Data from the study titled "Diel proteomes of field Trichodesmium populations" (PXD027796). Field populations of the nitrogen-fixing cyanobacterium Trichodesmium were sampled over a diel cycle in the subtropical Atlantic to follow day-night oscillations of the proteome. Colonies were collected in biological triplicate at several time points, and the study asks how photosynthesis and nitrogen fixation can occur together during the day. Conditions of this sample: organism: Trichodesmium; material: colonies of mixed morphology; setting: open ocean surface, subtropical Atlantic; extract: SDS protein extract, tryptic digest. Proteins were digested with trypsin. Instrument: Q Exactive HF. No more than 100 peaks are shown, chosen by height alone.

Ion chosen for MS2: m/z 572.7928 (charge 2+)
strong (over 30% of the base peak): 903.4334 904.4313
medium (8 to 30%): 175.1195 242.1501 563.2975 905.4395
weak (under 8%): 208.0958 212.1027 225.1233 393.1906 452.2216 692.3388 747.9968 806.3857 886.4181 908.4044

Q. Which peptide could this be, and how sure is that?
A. IQPNEGISMR, firm

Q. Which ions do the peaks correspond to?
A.
903.43: y8
904.43: y8 isotope
242.15: b2
905.44: y8 2nd isotope
563.30: y5
175.12: y1
806.39: y7
225.12: b2-NH3
886.42: y8-NH3
212.10: PN internal
692.34: y6
393.19: y3
452.22: y8++

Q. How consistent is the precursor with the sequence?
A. The theoretical value, m/z 572.7926, yields a relative error of +0.4 ppm.

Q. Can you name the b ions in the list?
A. b2.